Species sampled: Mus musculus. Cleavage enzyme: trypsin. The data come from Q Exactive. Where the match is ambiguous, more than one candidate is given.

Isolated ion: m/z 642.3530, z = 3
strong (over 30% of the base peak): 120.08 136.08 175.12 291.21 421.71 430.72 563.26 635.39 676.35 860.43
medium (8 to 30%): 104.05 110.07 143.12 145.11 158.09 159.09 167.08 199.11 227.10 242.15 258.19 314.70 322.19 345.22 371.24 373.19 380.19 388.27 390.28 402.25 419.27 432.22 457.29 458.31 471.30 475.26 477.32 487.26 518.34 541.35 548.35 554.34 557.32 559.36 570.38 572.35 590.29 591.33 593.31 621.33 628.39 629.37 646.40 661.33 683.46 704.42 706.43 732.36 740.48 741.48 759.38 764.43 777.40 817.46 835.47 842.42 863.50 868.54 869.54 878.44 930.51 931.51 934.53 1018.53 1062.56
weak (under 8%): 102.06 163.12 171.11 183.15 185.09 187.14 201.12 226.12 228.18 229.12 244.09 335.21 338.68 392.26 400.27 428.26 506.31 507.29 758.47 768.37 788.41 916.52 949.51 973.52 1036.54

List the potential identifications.
[+144.1021]-ASEMITTLAVESASVK[+144.1021]
Conf.: firm, 99%

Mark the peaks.
102.06 imm. E, 104.05 imm. M, 145.11 tag ion, 291.21 y1, 390.28 y2, 432.22 b3, 477.32 y3, 548.35 y4, 563.26 b4, 635.39 y5, 676.35 b5, 759.38 b6-H2O, 764.43 y6, 777.40 b6, 860.43 b7-H2O, 863.50 y7, 878.44 b7, 916.52 y8-H2O, 934.53 y8, 973.52 b8-H2O, 1062.56 b9

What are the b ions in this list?
b3, b4, b5, b6, b7 and b9.

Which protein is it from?
A-kinase anchor protein 12 (Akap12, Q9WTQ5), residues 1589 to 1604.

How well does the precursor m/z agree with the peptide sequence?
The m/z should be 642.3550 in theory, so the error is -3.1 ppm.